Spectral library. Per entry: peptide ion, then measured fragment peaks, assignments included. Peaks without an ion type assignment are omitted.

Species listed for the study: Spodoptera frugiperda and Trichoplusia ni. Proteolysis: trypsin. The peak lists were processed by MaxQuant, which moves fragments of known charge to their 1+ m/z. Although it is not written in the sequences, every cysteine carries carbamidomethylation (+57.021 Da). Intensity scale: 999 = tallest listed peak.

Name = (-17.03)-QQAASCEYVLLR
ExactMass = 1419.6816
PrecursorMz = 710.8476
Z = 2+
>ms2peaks
112.087 40 (R-17 immonium); 115.087 71 (int(AA-28)); 133.043 47 (C(cam) immonium); 136.076 173 (Y immonium);
143.082 72 (int(AA)); 158.092 68 (y1-17); 159.076 52 (int(AS)); 175.119 640 (y1);
199.181 62 (int(LL-28)); 212.103 180 (a2); 222.088 42 (b2-18); 223.071 28 (b2-17);
227.176 50 (int(LL)); 230.113 45 (int(AAS)); 240.098 674 (b2); 248.070 62 (int(SC));
283.141 114 (a3); 288.203 199 (y2); 290.081 58 (int(CE)); 311.135 999 (b3);
354.178 40 (a4); 377.112 77 (int(SCE)); 382.172 207 (b4); 384.260 36 (y3-17);
401.287 344 (y3); 453.143 79 (int(CEY)); 469.204 106 (b5); 500.356 199 (y4);
540.176 51 (int(SCEY)); 611.221 30 (b6-18); 663.420 338 (y5); 774.450 30 (y6-18);
792.462 295 (y6); 952.491 360 (y7); 1021.518 32 (y8-18); 1039.524 719 (y8);
1110.558 177 (y9); 1181.600 79 (y10)
Certainty: very high

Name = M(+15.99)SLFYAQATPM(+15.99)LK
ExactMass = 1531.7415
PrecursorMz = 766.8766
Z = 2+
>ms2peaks
120.081 434 (F immonium); 129.102 127 (y1-18); 130.086 86 (y1-17); 136.076 311 (Y immonium);
147.113 152 (y1); 171.076 108 (b2-64); 173.128 43 (int(SL-28)); 183.113 55 (int(SL-18));
200.103 68 (int(AQ)); 201.123 59 (int(SL)); 207.080 184 (a2); 217.064 69 (b2-18);
233.165 129 (int(LF-28)); 235.075 983 (b2); 245.096 206 (int(PM(+15.99))); 260.197 106 (y2);
261.160 94 (int(LF)); 284.161 229 (b3-64); 320.163 149 (a3); 330.148 181 (b3-18);
348.158 999 (b3); 358.178 164 (int(PM(+15.99)L)); 372.188 54 (int(AQAT)); 407.234 52 (y3);
440.287 714 (y4-64); 467.234 48 (a4); 486.277 51 (y4-18); 495.226 71 (b4);
504.285 899 (y4); 541.335 121 (y5-64); 605.335 138 (y5); 612.372 97 (y6-64);
676.371 122 (y6); 740.430 78 (y7-64); 787.406 73 (y7-17); 804.430 76 (y7);
811.467 259 (y8-64); 875.467 209 (y8); 974.530 266 (y9-64); 1038.528 204 (y9);
1121.599 233 (y10-64); 1185.598 100 (y10)
Certainty: very high

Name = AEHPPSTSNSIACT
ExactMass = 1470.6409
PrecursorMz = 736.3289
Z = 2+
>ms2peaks
110.071 293 (H immonium); 120.066 84 (y1); 133.043 625 (C(cam) immonium); 262.085 406 (y2-18);
280.096 999 (y2); 320.135 81 (b3-18); 333.122 116 (y3-18); 338.145 230 (b3);
351.133 108 (y3); 383.192 55 (int(PPST)); 386.205 80 (int(NSIA)); 504.722 175 (b10^2);
584.267 109 (int(PPSTSN)); 619.281 59 (b6); 702.319 59 (b7-18); 720.332 103 (b7);
789.349 109 (b8-18); 807.358 94 (b8); 921.406 240 (b9); 980.446 101 (a10);
990.424 853 (b10-18); 1008.436 535 (b10); 1093.526 221 (a11); 1103.507 287 (b11-18);
1121.519 226 (b11); 1164.563 102 (a12); 1174.542 75 (b12-18); 1192.558 425 (b12)
Certainty: very high